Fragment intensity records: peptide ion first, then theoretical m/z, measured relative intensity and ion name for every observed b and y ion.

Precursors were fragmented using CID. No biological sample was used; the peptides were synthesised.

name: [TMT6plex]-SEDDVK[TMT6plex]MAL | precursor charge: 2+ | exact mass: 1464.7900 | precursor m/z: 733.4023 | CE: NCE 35
ProductMz	I(rel)	Annotation
676.299	100	b4+
667.855	63	b8++
790.506	56	y5+
561.272	47	b3+
632.336	42	b7++
905.533	41	y6+
566.816	40	b6++
691.437	11	y4+
1020.560	10	y7+
446.245	8	b2+
775.367	8	b5+
1149.602	6	y8+
317.202	4	b1+
1132.625	1	b6+
$$$$

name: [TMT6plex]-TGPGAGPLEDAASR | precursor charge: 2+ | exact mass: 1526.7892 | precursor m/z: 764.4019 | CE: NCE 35
ProductMz	I(rel)	Annotation
1124.578	100	b10+
404.225	75	y4+
1197.586	34	y13+
915.453	29	y9+
1140.564	28	y12+
613.351	26	b5+
670.372	26	b6+
1009.552	25	b9+
519.252	20	y5+
331.218	14	b1+
858.432	14	y8+
388.239	12	b2+
542.314	12	b4+
880.509	11	b8+
1353.685	10	b13+
1195.616	9	b11+
1266.653	9	b12+
986.490	8	y10+
1043.512	6	y11+
648.295	3	y6+
262.151	2	y2+
333.188	2	y3+
570.786	2	y12++
599.297	2	y13++
485.292	1	b3+
$$$$

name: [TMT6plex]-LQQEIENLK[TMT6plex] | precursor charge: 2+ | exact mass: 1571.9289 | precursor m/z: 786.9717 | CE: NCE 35
ProductMz	I(rel)	Annotation
728.414	100	b4+
603.403	94	y3+
376.276	75	y1+
732.445	74	y4+
845.529	70	y5+
970.541	70	b6+
343.254	58	b1+
471.313	57	b2+
1197.668	55	b8+
1230.689	51	y8+
841.498	49	b5+
1084.584	48	b7+
974.572	44	y6+
1102.631	42	y7+
489.360	40	y2+
599.371	40	b3+
$$$$

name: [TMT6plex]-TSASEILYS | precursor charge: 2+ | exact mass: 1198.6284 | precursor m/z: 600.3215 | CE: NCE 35
ProductMz	I(rel)	Annotation
931.530	100	b7+
818.446	32	b6+
269.113	28	y2+
382.197	8	y3+
495.281	8	y4+
576.319	8	b4+
705.362	8	b5+
$$$$

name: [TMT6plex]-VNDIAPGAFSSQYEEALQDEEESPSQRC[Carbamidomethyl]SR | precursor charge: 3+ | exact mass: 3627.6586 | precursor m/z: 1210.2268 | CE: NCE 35
ProductMz	I(rel)	Annotation
1536.186	100	y27++
558.308	69	b3+
682.797	68	y11++
1444.125	61	y25++
1650.721	51	y29++
742.430	41	b5+
896.504	27	b7+
1479.613	27	y12+
671.393	23	b4+
489.233	22	y8++
960.921	18	y16++
1364.586	16	y11+
1593.699	14	y28++
1727.781	12	b29++
618.275	11	y10++
1395.599	11	y24++
1708.838	11	b14+
553.754	9	y9++
967.541	9	b8+
1837.881	8	b15+
1114.609	7	b9+
1258.036	7	y21++
1331.570	7	y22++
443.282	5	b2+
977.458	5	y8+
1106.501	5	y9+
1416.732	5	b12+
445.717	4	y7++
740.310	4	y12++
860.881	4	y14++
1171.004	4	y19++
1367.088	4	y23++
1579.795	4	b13+
1604.249	4	b27++
1908.918	4	b16+
422.182	3	y3+
1025.443	3	y17++
1791.793	3	y15+
804.339	1	y13++
839.482	1	b6+
890.426	1	y7+
1235.543	1	y10+
1288.673	1	b11+
1720.755	1	y14+
1920.835	1	y16+
$$$$

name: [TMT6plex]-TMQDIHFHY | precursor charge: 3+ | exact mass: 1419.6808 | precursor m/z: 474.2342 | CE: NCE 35
ProductMz	I(rel)	Annotation
358.679	100	y5++
620.311	79	b8++
705.344	78	b4+
182.081	30	y1+
302.137	30	y4++
603.267	26	y4+
466.208	16	y3+
818.428	12	b5+
462.258	11	b2+
551.781	11	b7++
319.140	10	y2+
590.317	6	b3+
478.247	5	b6++
831.378	5	y6+
331.218	3	b1+
416.193	3	y6++
716.352	3	y5+
1102.555	3	b7+
233.608	2	y3++
955.487	2	b6+
480.222	1	y7++
545.742	1	y8++
$$$$